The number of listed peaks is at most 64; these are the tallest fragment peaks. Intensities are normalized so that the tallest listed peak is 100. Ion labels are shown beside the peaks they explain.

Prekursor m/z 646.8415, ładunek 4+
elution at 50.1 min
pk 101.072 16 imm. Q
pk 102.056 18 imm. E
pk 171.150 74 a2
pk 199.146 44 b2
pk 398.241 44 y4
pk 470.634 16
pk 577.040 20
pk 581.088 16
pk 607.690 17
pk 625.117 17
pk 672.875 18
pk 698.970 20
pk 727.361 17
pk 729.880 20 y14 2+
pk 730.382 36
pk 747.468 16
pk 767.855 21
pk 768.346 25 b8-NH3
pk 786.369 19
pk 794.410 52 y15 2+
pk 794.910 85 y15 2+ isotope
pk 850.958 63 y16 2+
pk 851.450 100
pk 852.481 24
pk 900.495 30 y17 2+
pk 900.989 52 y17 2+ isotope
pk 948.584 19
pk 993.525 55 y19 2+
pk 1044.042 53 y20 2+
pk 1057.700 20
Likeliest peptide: VVNGQTGEVLEDAALVLQAQLPPGK with a calcium ion in place of two protons (+37.947 Da); the site is not settled
Estimated probability: 0.40
Precursor neutral mass: 2583.337 Da

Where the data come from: Digested with trypsin. The instrument in this experiment was Orbitrap Exploris 480; ions were fragmented by HCD.